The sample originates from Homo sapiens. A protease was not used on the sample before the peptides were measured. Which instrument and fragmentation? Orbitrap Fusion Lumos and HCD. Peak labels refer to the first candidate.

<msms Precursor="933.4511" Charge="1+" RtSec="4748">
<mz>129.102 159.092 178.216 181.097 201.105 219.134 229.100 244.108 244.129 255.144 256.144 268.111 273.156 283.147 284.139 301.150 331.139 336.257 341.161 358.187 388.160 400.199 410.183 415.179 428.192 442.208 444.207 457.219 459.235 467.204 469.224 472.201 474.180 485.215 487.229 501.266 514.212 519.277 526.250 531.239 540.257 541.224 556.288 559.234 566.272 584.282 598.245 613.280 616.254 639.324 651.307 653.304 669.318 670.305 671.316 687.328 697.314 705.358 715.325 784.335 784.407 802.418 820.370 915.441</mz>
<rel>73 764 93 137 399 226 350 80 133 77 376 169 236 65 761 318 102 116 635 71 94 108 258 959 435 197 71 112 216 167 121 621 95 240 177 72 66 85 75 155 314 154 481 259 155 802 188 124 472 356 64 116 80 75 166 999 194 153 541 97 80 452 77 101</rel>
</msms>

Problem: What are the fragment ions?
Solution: {"imm W": 159.092, "a2": 201.105, "y2": 219.134, "b2": 229.100, "internal-SGV": 244.129, "internal-GSGV": 301.150, "internal-WGS": 331.139, "internal-PWG": 341.161, "internal-WGSG": 388.160, "b3": 415.179, "internal-PWGS": 428.192, "a4": 444.207, "b4": 472.201, "internal-PWGSG": 485.215, "y6-H2O": 501.266, "y6": 519.277, "a5": 531.239, "b5-H2O": 541.224, "b5": 559.234, "internal-PWGSGV": 584.282, "b6-H2O": 598.245, "b6": 616.254, "a7": 687.328, "b7-H2O": 697.314, "y7": 705.358, "b7": 715.325, "parent-H2O": 915.441}

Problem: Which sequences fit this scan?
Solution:
1. MPWGSGVSI | firm

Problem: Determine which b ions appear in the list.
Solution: b2, b3, b4, b5, b6 and b7.

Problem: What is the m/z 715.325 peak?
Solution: The peak at m/z 715.325 comes from b7, that is, the first 7 residues (MPWGSGV), charge 1+.